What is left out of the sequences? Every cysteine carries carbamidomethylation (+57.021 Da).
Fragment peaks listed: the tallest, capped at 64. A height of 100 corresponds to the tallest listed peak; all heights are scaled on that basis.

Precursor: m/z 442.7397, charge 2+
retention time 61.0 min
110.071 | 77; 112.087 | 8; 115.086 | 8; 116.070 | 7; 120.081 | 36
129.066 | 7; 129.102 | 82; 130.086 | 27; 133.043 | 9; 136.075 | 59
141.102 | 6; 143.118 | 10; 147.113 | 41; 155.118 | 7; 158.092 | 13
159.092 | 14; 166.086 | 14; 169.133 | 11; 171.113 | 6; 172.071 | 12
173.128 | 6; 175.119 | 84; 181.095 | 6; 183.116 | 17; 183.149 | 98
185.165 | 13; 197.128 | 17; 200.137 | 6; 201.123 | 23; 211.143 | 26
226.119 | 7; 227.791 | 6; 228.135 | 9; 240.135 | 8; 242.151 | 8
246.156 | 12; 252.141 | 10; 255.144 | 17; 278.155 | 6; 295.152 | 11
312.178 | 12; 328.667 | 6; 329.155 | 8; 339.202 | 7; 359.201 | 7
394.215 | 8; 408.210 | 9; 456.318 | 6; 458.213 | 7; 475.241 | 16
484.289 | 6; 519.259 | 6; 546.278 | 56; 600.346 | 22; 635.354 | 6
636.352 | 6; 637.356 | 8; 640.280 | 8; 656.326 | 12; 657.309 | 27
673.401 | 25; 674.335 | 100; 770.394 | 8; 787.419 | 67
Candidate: QPIAHYR [55%]; alternatively PQIAHYR [15%]
Measured neutral mass: 883.465 Da
Peak identities for the first candidate: 110.071: Imm-H; 112.087: Imm-R-NH3; 136.075: Imm-Y; 158.092: y1-NH3; 175.119: y1; 226.119: b2; 339.202: b3; 458.213: y3-NH3; 475.241: y3; 546.278: y4

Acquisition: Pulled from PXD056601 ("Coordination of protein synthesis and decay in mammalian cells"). organism=Mus musculus. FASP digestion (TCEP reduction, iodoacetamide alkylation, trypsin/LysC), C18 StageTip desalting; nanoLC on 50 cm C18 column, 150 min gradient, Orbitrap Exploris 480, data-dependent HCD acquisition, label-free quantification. The peptides result from digestion with trypsin. Acquisition details: instrument Orbitrap Exploris 480, fragmentation HCD.